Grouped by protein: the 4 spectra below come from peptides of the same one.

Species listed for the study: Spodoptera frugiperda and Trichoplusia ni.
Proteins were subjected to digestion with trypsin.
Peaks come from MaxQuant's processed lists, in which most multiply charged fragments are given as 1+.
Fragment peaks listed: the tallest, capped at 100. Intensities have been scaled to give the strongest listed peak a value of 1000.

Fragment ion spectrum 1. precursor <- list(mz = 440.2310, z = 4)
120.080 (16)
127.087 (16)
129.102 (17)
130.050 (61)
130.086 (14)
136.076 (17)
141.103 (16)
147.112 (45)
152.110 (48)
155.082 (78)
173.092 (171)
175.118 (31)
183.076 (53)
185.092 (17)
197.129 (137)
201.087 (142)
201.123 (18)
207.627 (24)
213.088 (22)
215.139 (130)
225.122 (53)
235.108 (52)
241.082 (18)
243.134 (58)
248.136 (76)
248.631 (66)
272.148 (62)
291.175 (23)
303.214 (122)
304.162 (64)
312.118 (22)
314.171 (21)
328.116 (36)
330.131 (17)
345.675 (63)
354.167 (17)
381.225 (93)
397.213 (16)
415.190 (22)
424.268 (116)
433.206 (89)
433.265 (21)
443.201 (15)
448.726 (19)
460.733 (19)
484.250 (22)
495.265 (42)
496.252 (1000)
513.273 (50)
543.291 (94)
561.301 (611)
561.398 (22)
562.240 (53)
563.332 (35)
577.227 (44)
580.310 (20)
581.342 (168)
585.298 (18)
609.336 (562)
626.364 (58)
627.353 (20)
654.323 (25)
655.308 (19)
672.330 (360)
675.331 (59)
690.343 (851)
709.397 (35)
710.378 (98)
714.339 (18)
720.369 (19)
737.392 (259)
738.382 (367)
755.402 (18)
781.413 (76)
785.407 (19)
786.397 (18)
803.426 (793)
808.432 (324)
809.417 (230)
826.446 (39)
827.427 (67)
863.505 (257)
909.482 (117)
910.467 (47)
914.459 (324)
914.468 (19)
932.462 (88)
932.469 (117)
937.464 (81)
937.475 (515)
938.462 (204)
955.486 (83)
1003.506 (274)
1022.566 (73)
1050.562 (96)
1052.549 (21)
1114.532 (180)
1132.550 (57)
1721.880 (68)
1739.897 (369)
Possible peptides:
1. QLRDLEAELEEERK	99%
Ions assigned: b4-NH3 496.252 | y5 690.343 | y6 803.426 | y4 561.301 | b5-NH3 609.336 | b8-H2O 937.475 | b6-NH3 738.382 | y5-H2O 672.330 | y7-H2O 914.459 | b7-H2O 808.432 | y8 1003.506 | b6-H2O 737.392 | b7-NH3 809.417 | b8-NH3 938.462 | y9-H2O 1114.532 | int. EA-CO 173.092 | int. EA 201.087 | int. LE-CO 215.139 | y2 303.214 | y7 932.469 | b9-H2O 1050.562 | y4-H2O 543.291 | b3-NH3 381.225 | b8 955.486 | b4-H2O++ 248.136 | b4-NH3++ 248.631 | y5++ 345.675 | y4-H2O++ 272.148 | b5 626.364 | int. LE 243.134 | y9 1132.550 | int. EA-H2O 183.076 | b2-NH3 225.122 | b4 513.273 | y2++ 152.110 | y1 147.112 | b4-H2O 495.265 | b7 826.446 | y3-H2O++ 207.627 | int. EAE-H2O 312.118 | int. LEA 314.171 | b6 755.402 | y6-NH3 786.397 | int. EAE 330.131 | y1-H2O 129.102 | y1-NH3 130.086

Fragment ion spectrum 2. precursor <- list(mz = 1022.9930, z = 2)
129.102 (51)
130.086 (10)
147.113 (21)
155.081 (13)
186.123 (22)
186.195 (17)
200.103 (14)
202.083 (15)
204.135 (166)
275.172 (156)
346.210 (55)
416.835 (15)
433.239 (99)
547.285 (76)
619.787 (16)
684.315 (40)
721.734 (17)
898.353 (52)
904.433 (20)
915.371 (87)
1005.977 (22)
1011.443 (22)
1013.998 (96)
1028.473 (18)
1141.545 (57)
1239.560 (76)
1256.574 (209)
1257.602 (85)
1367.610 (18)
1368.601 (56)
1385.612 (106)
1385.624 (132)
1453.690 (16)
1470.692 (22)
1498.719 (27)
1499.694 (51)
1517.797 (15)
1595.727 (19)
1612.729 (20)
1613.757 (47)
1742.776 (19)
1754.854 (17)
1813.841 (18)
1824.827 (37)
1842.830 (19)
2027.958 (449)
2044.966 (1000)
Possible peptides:
1. QAEAERDDLLDELNSAAGK	99%
Ions assigned: p 2044.966 | b11 1256.574 | y2 204.135 | y3 275.172 | b12 1385.612 | y5 433.239 | p-H2O++ 1013.998 | b8 915.371 | b11-NH3 1239.560 | y6 547.285 | b10 1141.545 | b12-NH3 1368.601 | y4 346.210 | b8-NH3 898.353 | y1-H2O 129.102 | b12-H2O++ 684.315 | b17-NH3 1824.827 | b13 1498.719 | b9-NH3 1011.443 | y2-H2O 186.123 | y1 147.113 | b14 1612.729 | y9 904.433 | b14-NH3 1595.727 | b12-H2O 1367.610 | b9 1028.473 | b11-H2O++ 619.787 | int. NS 202.083 | b2 200.103 | y1-NH3 130.086

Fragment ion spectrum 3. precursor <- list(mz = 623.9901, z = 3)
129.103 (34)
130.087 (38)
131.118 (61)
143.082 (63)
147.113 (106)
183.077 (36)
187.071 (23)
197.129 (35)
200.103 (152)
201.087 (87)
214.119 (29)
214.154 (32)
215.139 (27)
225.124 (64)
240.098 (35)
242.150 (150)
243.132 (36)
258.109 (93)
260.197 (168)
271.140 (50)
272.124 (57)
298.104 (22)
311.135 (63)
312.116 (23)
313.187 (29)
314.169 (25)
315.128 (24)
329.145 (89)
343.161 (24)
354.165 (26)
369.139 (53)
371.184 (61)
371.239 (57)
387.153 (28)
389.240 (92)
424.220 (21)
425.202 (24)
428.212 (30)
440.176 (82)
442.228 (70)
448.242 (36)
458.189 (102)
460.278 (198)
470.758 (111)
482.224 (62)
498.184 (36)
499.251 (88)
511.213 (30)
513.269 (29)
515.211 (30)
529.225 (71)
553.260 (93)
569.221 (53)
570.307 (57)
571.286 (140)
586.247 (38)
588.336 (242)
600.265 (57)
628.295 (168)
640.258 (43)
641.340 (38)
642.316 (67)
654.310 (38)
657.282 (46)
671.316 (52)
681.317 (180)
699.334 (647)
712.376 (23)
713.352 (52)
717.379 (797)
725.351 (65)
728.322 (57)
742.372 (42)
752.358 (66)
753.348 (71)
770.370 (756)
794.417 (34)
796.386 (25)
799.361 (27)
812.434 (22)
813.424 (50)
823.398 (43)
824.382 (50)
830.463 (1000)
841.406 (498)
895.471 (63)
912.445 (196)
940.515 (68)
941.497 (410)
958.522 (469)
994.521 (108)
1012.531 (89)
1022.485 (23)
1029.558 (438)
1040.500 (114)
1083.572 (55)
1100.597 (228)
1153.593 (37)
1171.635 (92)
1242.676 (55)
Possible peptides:
1. LQGEAEAAAAQLEQAELK	99%
Ions assigned: y7 830.463 | y6 717.379 | b8 770.370 | b7 699.334 | b9 841.406 | y8 958.522 | y9 1029.558 | y8-NH3 941.497 | y5 588.336 | y10 1100.597 | y4 460.278 | b10 912.445 | b7-H2O 681.317 | y2 260.197 | b6 628.295 | int. AQ 200.103 | b2 242.150 | b11 1040.500 | y8-H2O++ 470.758 | y1 147.113 | int. EQAE 458.189 | int. EQ 258.109 | y3 389.240 | y11 1171.635 | int. EQA 329.145 | y9-NH3 1012.531 | b5 499.251 | int. EA 201.087 | b8-NH3 753.348 | int. AQLE 442.228 | y8-H2O 940.515 | b8-H2O 752.358 | b2-NH3 225.124 | int. AA 143.082 | int. EQA-H2O 311.135 | b5-NH3 482.224 | int. AEA 272.124 | y12 1242.676 | y10-NH3 1083.572 | int. AAQ 271.140 | b9-NH3 824.382 | b9-H2O 823.398 | a8 742.372 | y1-NH3 130.087 | b12 1153.593 | int. EA-H2O 183.077 | int. LE 243.132 | int. EQ-H2O 240.098 | y1-H2O 129.103 | a2 214.154 | b4 428.212 | int. AQL 313.187 | int. AAA 214.119 | int. GEAE 387.153 | int. LE-CO 215.139 | int. AEL 314.169 | int. AEAA 343.161 | int. QGE 315.128 | b11-H2O 1022.485 | int. GE 187.071

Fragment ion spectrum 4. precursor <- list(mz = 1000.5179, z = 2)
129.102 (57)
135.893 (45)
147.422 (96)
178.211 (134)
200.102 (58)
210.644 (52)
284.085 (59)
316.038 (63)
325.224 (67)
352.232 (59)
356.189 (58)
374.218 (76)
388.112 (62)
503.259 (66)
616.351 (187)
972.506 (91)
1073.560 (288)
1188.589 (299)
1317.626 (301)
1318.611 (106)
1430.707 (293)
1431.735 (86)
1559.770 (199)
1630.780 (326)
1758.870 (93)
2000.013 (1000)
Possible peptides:
1. KIQAELEDTNIELEAQR	99%
Ions assigned: y14 1630.780 | y11 1317.626 | y10 1188.589 | y12 1430.707 | y9 1073.560 | y13 1559.770 | y5 616.351 | y15 1758.870 | y8 972.506 | y3 374.218 | y4 503.259 | b3-H2O 352.232 | int. QA 200.102

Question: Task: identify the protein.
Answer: Myosin heavy chain, non-muscle isoform X1 (LOC113492215, A0A7E5VAS2, Trichoplusia ni).